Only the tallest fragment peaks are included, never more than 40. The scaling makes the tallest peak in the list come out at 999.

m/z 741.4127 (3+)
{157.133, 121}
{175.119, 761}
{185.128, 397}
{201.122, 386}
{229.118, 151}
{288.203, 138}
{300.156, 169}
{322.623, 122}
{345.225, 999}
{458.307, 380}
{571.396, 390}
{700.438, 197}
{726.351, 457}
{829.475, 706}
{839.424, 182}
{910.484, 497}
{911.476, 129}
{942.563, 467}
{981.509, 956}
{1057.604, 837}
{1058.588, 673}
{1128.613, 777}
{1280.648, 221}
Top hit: RPEGAQSLAALADIEELLGLR, 0.99
Modifications: none | Chemical formula: C96H164N28O32 | Mass error: +4.3 ppm | Intensity explained: 91% | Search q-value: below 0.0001 | Observed mass: 2221.216 Da | Order not shown by the fragments: R1-S7
Fragment matches: 157.133 = internal LA-28 | 175.119 = y1 | 185.128 = internal LA | 201.122 = internal SL | 229.118 = internal DI | 288.203 = y2 | 300.156 = internal LAD | 345.225 = y3 | 458.307 = y4 | 571.396 = y5 | 700.438 = y6 | 726.351 = b7 | 829.475 = y7 | 839.424 = b8 | 910.484 = b9 | 942.563 = y8 | 981.509 = b10 | 1057.604 = y9 | 1128.613 = y10 | 1280.648 = b13

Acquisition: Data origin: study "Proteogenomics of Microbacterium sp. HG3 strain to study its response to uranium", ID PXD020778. Sample organism: Microbacterium sp. Recorded for this sample: strain: HG3. The sample was digested using trypsin. Acquisition instrument: Q Exactive HF.